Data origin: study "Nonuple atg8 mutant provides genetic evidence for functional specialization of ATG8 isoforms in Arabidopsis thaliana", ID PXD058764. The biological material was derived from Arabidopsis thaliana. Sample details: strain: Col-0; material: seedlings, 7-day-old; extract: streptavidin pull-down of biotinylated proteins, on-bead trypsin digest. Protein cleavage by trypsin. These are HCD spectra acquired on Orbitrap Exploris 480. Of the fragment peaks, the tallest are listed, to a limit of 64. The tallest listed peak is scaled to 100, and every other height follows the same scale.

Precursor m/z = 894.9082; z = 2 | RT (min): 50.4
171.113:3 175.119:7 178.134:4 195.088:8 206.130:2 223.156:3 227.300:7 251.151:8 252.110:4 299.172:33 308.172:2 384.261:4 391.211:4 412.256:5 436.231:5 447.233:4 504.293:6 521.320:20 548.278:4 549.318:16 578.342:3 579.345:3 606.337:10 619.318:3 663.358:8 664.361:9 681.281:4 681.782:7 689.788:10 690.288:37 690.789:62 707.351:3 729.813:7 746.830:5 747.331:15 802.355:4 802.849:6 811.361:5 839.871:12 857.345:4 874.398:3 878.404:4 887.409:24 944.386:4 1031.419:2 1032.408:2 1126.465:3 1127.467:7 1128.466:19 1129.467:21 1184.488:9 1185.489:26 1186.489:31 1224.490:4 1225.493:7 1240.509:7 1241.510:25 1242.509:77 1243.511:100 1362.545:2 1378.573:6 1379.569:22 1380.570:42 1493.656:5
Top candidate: LGQLHGGPSSC[Methylthio]SATGTNR
Match probability: 90%
Chemical formula: C70H117N25O26S2
Calculated mass: 1787.8043 Da
Error: -1.4 ppm
Intensity explained: 16%
Cleavages seen: 10 of 17
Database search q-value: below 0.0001
Protein match: Protease 1 (P15636)
Taxon: Achromobacter lyticus
Precursor neutral mass: 1787.802 Da
Termini: one end was not made by the enzyme
Order not shown by the fragments: L1-G2, P8-S12, G15-N17
Annotation:
b3	299.17
a5	521.32
b5	549.32
b6	606.34
b7	663.36
y1	175.12
y13	1240.51
b4	412.26
y4	447.23
y5	548.28
a4	384.26
y6	619.32
y11	1126.47
b2	171.11
a6	578.34